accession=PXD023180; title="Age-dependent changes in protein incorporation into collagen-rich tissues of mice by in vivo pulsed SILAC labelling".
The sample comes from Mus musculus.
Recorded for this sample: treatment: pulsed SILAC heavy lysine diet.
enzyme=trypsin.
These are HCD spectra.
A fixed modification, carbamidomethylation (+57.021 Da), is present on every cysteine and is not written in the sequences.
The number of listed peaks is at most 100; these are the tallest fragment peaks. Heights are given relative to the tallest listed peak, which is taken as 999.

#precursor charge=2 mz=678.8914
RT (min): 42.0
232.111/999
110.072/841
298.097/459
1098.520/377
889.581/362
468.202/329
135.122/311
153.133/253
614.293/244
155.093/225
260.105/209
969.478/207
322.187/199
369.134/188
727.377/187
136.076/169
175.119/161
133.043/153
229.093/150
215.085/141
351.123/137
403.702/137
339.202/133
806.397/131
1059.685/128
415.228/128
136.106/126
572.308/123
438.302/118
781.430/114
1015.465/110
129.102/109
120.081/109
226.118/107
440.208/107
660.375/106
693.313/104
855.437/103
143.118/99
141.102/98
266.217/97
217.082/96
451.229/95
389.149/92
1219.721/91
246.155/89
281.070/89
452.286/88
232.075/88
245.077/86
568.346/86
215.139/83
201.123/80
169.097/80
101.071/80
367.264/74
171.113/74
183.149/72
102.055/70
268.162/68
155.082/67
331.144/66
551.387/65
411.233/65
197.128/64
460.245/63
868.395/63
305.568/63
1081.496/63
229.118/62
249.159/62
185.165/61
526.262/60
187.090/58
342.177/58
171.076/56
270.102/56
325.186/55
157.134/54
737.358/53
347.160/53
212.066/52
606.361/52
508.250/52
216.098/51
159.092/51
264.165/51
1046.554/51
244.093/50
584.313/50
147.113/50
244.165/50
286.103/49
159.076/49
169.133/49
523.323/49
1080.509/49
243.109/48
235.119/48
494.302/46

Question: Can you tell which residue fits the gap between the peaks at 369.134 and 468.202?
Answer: Observed difference: 99.068. Matching residue: valine (V). Residue mass: 99.068.

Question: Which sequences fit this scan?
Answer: HCAVPQLIATLK[Label:13C(6)], very high

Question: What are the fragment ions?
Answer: {"y(1)+": 153.133, "y(2)+": 266.217, "y(3)+": 367.264, "y(4)+": 438.302, "y(5)+": 551.387, "y(8)+": 889.581, "y(10)+": 1059.685, "y(11)+": 1219.721, "b(2)+": 298.097, "b(3)+": 369.134, "b(4)+": 468.202, "b(6)+": 693.313, "b(6)++": 347.160, "b(7)+": 806.397, "b(7)++": 403.702, "b(8)++": 460.245, "y(1)-H2O+": 135.122, "y(1)-NH3+": 136.106, "b(3)-H2O+": 351.123, "a(2)+": 270.102, "a(4)+": 440.208, "int VPQ": 325.186, "int CAV": 331.144, "int PQL": 339.202, "int PQLI": 452.286, "int PQLIA": 523.323, "imm Q": 101.071, "imm H": 110.072, "imm C(cam)": 133.043}